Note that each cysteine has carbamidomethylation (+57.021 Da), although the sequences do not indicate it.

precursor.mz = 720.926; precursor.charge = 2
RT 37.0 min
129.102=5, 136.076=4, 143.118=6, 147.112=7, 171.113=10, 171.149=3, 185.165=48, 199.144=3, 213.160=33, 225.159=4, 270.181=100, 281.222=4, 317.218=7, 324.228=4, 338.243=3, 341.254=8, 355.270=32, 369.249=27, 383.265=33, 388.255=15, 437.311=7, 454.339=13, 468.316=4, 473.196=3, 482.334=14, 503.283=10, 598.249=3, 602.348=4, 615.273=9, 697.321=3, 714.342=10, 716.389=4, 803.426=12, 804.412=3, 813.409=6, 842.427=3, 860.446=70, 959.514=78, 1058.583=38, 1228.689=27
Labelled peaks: y1+ at 147.112 | y3+ at 317.218 | y4+ at 388.255 | y5+ at 503.283 | y6+ at 602.348 | y7+ at 716.389 | y8+ at 803.426 | y9+ at 860.446 | y10+ at 959.514 | y11+ at 1058.583 | y13+ at 1228.689 | b2+ at 213.160 | b3+ at 270.181 | b4+ at 383.265 | b5+ at 482.334 | y1-H2O+ at 129.102 | a2+ at 185.165 | a4+ at 355.270 | a5+ at 454.339 | int(GL-CO) at 143.118 | int(GL) at 171.113 | int(VV-CO) at 171.149 | int(VV) at 199.144 | int(VGLV) at 369.249
Proposed sequence: LVGLVVGSNVDAAVK
Confidence: 0.99
Mods: none; Monoisotopic mass: 1439.8348 Da; Bond coverage: 12 of 14; From protein: Electron transfer flavoprotein FAD-binding domain protein (etfA, E6MI07); Position in protein: 42-56; Protein's organism: Pseudoramibacter alactolyticus

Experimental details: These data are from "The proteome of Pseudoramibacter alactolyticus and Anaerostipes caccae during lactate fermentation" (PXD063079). The study covers Anaerostipes caccae and Pseudoramibacter alactolyticus. Recorded for this sample: material: cells; time: mid-exponential phase. Protein cleavage by trypsin. Mass spectrometer Q Exactive, fragmentation HCD.